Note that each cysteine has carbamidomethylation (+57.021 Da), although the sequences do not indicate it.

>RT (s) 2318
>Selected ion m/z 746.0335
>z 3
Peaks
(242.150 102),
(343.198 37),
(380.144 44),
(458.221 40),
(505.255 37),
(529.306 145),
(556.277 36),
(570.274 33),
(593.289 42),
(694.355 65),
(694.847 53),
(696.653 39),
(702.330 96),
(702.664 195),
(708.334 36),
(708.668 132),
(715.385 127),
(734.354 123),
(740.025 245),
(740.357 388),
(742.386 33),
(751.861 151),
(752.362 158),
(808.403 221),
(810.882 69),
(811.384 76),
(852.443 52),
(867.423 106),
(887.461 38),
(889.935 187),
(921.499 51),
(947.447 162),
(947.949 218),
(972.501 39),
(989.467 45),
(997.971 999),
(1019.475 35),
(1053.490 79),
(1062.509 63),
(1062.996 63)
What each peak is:
529.306 → y4
715.385 → y5 +W
852.443 → y6 +H
556.277 → y8++ +QM
694.355 → y10++ +LY
751.861 → y11++ +D
808.403 → y12++ +I
889.935 → y13++ +Y
947.447 → y14++ +D
997.971 → y15++ +T
708.334 → y16+++ +Q
242.150 → b2 +LQ
343.198 → b3 +T
458.221 → b4 +D
1053.490 → y16-NH3++
740.025 → prec-H2O+++
740.357 → prec-NH3+++
380.144 → int(TDY)
752.362 → y11++ M+1
947.949 → y14++ M+1
Sequence: LQTDYIDLYQMHWPERK (very high)
Modifications: none
Monoisotopic mass: 2235.0783 Da
Matched intensity: 72%

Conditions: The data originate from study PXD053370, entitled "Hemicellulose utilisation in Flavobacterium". The sample derives from Flavobacterium sp. F52. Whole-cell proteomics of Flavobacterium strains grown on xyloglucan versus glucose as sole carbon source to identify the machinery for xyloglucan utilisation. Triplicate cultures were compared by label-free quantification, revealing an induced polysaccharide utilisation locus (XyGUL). Sample details: material: whole cells; medium: minimal A medium with glucose. Proteolysis was carried out with trypsin. Tandem mass spectra were obtained on Orbitrap Fusion.